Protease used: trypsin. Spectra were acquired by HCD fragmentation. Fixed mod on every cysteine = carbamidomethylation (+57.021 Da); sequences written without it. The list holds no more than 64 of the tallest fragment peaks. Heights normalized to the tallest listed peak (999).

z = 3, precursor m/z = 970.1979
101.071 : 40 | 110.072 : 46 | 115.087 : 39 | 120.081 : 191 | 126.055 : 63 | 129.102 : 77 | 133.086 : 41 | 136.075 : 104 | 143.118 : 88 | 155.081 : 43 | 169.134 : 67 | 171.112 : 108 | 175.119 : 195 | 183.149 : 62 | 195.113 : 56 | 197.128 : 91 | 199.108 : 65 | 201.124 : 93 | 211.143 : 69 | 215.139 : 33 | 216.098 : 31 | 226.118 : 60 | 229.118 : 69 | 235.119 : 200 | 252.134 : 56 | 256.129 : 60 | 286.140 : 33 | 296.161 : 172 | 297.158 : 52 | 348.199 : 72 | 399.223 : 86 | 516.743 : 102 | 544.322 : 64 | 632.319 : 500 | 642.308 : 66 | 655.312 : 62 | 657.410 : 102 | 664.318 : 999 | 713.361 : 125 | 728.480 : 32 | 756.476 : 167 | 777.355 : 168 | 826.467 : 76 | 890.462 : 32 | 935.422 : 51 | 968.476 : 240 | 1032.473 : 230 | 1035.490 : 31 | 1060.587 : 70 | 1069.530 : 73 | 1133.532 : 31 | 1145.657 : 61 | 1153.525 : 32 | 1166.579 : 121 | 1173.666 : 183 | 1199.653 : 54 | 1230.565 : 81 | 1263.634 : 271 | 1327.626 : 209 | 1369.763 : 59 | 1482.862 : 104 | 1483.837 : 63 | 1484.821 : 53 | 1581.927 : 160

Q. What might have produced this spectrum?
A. {"GIIDLSQVPHLPVLVPPTPGTPATAM(+15.99)DR": "99%"}

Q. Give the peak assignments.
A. {"664.318": "y13++", "632.319": "y13-CH4SO++", "1263.634": "y13-CH4SO", "968.476": "y10-CH4SO", "1032.473": "y10", "1327.626": "y13", "235.119": "int PH", "175.119": "y1", "1173.666": "b11", "296.161": "int PPT", "777.355": "y7", "1581.927": "b15", "713.361": "y7-CH4SO", "1166.579": "y12-CH4SO", "171.112": "b2", "1482.862": "b14", "516.743": "y10++", "657.410": "int PHLPVL", "201.124": "int LS", "197.128": "int VP", "143.118": "a2", "399.223": "b4", "1230.565": "y12", "826.467": "b8", "1069.530": "y11-CH4SO", "348.199": "int PHL", "1060.587": "b10", "211.143": "int LP", "229.118": "int ID", "169.134": "int VP-CO", "199.108": "int PT", "544.322": "int PHLPV", "183.149": "int LP-CO", "655.312": "y13-H2O++", "256.129": "int TPG", "1369.763": "b13", "195.113": "int PP", "935.422": "y9", "110.072": "H immonium", "155.081": "int PG", "101.071": "Q immonium", "1133.532": "y11", "216.098": "int SQ"}

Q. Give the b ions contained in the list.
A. b2, b4, b8, b10, b11, b13, b14 and b15.

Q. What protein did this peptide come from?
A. Nuclear receptor corepressor 2 (NCOR2, Q9Y618), residues 1730 to 1757.